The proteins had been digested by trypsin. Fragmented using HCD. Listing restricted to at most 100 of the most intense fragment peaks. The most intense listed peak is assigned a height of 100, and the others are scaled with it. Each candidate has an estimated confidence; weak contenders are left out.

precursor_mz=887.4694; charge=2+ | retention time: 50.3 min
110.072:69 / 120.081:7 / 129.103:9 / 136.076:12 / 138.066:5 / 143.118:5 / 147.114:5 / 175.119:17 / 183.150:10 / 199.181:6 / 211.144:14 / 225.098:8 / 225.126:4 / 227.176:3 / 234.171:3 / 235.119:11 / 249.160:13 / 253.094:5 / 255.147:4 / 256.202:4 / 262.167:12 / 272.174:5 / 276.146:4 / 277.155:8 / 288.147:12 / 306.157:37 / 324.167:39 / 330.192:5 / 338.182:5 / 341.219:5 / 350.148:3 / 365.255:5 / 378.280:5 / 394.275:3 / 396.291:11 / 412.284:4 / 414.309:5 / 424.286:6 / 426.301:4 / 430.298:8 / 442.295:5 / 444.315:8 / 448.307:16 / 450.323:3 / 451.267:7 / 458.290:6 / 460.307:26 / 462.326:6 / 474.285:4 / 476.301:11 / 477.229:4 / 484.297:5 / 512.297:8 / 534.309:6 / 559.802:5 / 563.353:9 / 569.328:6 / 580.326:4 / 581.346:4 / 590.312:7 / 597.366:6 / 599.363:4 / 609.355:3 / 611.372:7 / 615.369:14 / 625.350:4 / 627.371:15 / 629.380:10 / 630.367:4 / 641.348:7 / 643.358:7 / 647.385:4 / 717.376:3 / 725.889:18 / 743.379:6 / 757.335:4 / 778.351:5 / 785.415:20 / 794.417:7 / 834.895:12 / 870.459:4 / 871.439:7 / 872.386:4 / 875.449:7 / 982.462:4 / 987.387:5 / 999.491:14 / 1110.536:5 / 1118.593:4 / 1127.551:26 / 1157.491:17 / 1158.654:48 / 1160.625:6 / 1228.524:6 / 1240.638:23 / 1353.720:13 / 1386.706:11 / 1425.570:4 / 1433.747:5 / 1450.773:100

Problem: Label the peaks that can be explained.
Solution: y11 1450.773 | H immonium 110.072 | b3 324.167 | b3-H2O 306.157 | y8 1127.551 | y9 1240.638 | y12-H2O^2 785.415 | y11^2 725.889 | y1 175.119 | y7 999.491 | int. PL 211.144 | y10 1353.720 | int. LY-CO 249.160 | Y immonium 136.076 | int. HP 235.119 | int. PL-CO 183.150 | b6-H2O 629.380 | int. SH 225.098 | int. LY 277.155 | y12^2 794.417 | y6 871.439 | y3 451.267 | b5 534.309 | int. LL-CO 199.181 | y5 743.379 | y2 338.182 | y11-NH3 1433.747 | b6 647.385 | y7-NH3 982.462 | int. LL 227.176 | y11-NH3^2 717.376

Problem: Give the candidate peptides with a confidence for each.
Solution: VSHPLLQQQYELYR, very high

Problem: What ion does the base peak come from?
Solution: m/z: 1450.773 | Ion: y11 | Description: the last 11 residues (PLLQQQYELYR), charge 1+